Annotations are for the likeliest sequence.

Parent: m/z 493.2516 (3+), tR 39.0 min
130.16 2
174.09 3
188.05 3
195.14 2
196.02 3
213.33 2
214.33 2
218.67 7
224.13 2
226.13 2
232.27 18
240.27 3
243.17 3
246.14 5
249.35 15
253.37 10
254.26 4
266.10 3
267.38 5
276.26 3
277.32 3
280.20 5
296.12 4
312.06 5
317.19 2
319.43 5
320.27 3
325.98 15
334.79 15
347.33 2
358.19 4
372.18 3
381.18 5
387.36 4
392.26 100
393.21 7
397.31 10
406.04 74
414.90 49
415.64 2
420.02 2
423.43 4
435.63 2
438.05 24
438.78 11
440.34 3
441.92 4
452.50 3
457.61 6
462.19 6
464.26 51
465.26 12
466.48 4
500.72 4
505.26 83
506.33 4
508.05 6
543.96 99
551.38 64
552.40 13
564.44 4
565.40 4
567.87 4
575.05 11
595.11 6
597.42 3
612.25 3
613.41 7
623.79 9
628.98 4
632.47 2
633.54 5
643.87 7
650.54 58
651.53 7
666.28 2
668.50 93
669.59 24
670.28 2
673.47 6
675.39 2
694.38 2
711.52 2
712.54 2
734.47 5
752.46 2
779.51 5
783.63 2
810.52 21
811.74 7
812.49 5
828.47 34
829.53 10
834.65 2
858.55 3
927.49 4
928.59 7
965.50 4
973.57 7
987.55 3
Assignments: 232.27 (y2), 253.37 (y4++), 325.98 (b6++), 334.79 (y5++), 392.26 (y3), 393.21 (y3 isotope), 406.04 (b7++), 414.90 (y6++), 452.50 (b4), 464.26 (y7++), 505.26 (y4), 506.33 (y4 isotope), 543.96 (b9++), 551.38 (b5), 552.40 (b5 isotope), 564.44 (y9++), 623.79 (b10++), 650.54 (b6), 651.53 (b6 isotope), 668.50 (y5), 669.59 (y5 isotope), 810.52 (b7), 828.47 (y6), 829.53 (y6 isotope), 927.49 (y7), 973.57 (b8)
Possible identities: {"RPPTVVC[Carbamidomethyl]YIC[Carbamidomethyl]GR": "99%"}
Precursor mass error: -0.0 ppm; Bonds covered: 8 of 11; Measured neutral mass: 1476.733 Da

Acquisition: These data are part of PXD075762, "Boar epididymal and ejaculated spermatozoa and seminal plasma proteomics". The sample under study is from Sus scrofa domesticus. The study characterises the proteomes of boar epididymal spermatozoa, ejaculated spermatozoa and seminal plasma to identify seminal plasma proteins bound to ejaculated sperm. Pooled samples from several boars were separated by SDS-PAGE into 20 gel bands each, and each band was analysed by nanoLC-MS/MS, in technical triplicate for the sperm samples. Sample conditions: strain: Pietrain; material: epididymal spermatozoa; health: mature fertile; fraction: gel band 18; extract: SDS extraction, SDS-PAGE in-gel tryptic digest. Cleaved with trypsin. MS instrument: LTQ Orbitrap Velos | fragmentation: CID. Fragment m/z values are accurate only to about 0.5.